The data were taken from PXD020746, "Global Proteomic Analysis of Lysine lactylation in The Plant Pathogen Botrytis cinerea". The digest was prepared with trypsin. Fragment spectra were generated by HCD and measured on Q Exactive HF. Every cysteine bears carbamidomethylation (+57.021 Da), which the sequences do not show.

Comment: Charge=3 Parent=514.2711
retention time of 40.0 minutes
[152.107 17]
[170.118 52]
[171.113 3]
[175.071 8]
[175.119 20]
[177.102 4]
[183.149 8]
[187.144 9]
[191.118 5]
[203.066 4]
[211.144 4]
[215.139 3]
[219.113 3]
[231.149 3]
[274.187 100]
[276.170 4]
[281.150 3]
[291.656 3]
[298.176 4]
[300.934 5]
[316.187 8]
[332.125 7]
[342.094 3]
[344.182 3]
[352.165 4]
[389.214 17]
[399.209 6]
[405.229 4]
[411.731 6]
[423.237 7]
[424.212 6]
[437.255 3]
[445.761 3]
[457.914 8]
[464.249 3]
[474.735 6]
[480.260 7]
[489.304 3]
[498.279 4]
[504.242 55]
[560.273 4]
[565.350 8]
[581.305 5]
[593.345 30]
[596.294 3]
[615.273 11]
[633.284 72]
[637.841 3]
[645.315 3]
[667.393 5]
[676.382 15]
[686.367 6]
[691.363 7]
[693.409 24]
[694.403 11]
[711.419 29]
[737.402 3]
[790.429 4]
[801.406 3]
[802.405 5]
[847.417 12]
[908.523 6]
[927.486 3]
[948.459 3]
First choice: KFFGLTK[+86.0368]EDDVR (probable, 90%)
Mods: hydroxyisobutyrylation on K7
Monoisotopic mass: 1539.7933 Da
Intensity explained: 60%
Bond coverage: 10 of 11
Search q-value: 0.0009
Stretches of unproven order: K1-F2
Ion assignments:
175.12 y1
274.19 y2
389.21 y3
504.24 y4
633.28 y5
847.42 y6
424.21 y6^2+
948.46 y7
474.74 y7^2+
276.17 b2
423.24 b3
480.26 b4
593.35 b5
908.52 b7
615.27 y5-H2O
405.23 b3-H2O
676.38 b6-H2O
445.76 b7-H2O^2+
565.35 a5
171.11 internal GL
187.14 internal LT-CO
215.14 internal LT
298.18 internal TK[+86.0368]-H2O
316.19 internal TK[+86.0368]
344.18 internal K[+86.0368]E
352.17 internal FFG